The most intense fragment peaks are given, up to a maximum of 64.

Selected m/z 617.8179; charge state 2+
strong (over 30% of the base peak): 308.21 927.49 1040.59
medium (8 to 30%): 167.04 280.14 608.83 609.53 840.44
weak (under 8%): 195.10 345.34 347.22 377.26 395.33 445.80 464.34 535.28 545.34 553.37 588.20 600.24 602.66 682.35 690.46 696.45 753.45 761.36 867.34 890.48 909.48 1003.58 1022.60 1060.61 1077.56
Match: H[Carbamidomethyl]LSSAHAELGR
Probability: 80%
Alternative assignments: [Carbamidomethyl]-HLSSAHAELGR (confidence 10%)
Same sequence; the site is what is uncertain.
Interpreted peaks (first sequence): 167.04 [a1]; 280.14 [a2]; 308.21 [b2]; 345.34 [y3]; 377.26 [b3-H2O]; 395.33 [b3]; 445.80 [b8 2+]; 535.28 [b5-H2O]; 553.37 [b5]; 608.83 [precursor-H2O 2+]; 682.35 [y6]; 690.46 [b6]; 753.45 [y7]; 840.44 [y8]; 890.48 [b8]; 909.48 [y9-H2O]; 927.49 [y9]; 1003.58 [b9]; 1022.60 [y10-H2O]; 1040.59 [y10]; 1060.61 [b10]

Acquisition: Experimental condition: run type: fraction series; organism: Candidatus Nanohaloarchaeum antarcticus with Halorubrum lacusprofundi (enrichment co-culture); material: cells (whole cell protein extract); extract: SDS-PAGE gel slice, in-gel trypsin digest; fraction: gel slice below 52 kDa. The peptides result from digestion with trypsin. Spectra were acquired on Orbitrap Fusion Lumos. Low-resolution MS/MS; allow 0.5 m/z on fragment masses.